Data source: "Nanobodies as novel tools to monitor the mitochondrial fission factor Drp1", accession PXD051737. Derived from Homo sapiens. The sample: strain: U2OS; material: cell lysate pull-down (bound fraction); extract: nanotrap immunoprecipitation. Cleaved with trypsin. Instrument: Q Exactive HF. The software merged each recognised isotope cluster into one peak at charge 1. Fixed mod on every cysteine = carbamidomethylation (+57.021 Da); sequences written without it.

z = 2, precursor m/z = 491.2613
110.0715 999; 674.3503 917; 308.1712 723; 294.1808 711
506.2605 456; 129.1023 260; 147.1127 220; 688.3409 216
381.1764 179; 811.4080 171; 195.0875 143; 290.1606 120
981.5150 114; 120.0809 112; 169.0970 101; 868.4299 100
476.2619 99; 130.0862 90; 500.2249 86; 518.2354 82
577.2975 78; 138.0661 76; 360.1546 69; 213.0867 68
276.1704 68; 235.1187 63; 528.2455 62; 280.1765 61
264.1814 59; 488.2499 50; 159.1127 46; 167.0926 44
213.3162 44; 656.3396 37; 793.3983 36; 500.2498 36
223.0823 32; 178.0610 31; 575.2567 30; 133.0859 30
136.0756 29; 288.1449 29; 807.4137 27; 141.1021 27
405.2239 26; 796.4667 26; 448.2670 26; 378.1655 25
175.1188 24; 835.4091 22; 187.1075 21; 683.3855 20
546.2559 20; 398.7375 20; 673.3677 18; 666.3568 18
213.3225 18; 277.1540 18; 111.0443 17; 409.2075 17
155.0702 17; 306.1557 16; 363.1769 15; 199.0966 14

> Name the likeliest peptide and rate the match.
IGHPAPN[Deamidated]FK (99%)

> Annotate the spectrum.
110.0715 = imm(H), 120.0809 = imm(F), 129.1023 = y1-H2O, 130.0862 = y1-NH3, 141.1021 = internal PA-CO, 147.1127 = y1, 167.0926 = internal GH-CO, 169.0970 = internal PA, 195.0875 = internal GH, 213.0867 = internal PN[Deamidated], 235.1187 = internal HP, 276.1704 = y2-H2O, 277.1540 = y2-NH3, 280.1765 = a3, 290.1606 = b3-H2O, 294.1808 = y2, 306.1557 = internal HPA, 308.1712 = b3, 360.1546 = internal PN[Deamidated]F, 363.1769 = internal GHPA, 381.1764 = internal PAPN[Deamidated], 405.2239 = b4, 409.2075 = y3, 448.2670 = a5, 476.2619 = b5, 488.2499 = y4-H2O, 506.2605 = y4, 528.2455 = internal PAPN[Deamidated]F, 577.2975 = y5, 674.3503 = y6, 688.3409 = b7, 807.4137 = a8, 811.4080 = y7, 835.4091 = b8, 868.4299 = y8, 981.5150 = parent

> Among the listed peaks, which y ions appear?
y1, y2, y3, y4, y5, y6, y7 and y8.

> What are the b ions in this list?
b3, b4, b5, b7 and b8.

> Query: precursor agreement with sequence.
The calculated m/z is 491.2613, so the error is +0.1 ppm.